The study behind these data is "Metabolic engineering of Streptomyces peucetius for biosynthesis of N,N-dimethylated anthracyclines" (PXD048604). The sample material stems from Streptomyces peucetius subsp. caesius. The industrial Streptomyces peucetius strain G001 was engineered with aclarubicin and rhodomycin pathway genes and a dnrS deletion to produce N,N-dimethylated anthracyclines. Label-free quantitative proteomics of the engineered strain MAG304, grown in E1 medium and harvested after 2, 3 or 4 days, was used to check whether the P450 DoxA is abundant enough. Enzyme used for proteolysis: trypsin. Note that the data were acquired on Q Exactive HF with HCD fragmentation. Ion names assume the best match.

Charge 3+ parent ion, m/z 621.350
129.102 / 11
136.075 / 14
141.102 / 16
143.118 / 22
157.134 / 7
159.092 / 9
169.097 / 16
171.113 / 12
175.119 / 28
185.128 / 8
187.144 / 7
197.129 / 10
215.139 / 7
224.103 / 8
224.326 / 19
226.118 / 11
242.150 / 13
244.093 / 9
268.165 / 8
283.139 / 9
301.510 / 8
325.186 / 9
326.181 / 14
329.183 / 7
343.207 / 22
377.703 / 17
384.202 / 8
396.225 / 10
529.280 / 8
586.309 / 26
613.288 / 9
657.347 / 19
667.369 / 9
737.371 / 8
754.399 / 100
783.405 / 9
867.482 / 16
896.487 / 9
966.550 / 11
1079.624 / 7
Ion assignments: 175.119: y1, 343.207: y3, 529.280: y4, 586.309: y5, 657.347: y6, 754.399: y7, 377.703: y7^2, 867.482: y8, 966.550: y9, 1079.624: y10, 171.113: b2, 783.405: b9, 896.487: b10, 326.181: y3-NH3, 737.371: y7-NH3, 143.118: a2, 141.102: internal PA-CO, 157.134: internal AL-CO, 169.097: internal PA, 185.128: internal AL, 226.118: internal PAG, 244.093: internal DAG, 159.092: imm. W
Putative IDs:
- GLVDAGAQALVIPAGWPAR, 99%
Modified residues: none; Molecular formula: C85H136N24O23; Monoisotopic mass: 1861.0210 Da; Measured neutral mass: 1861.028 Da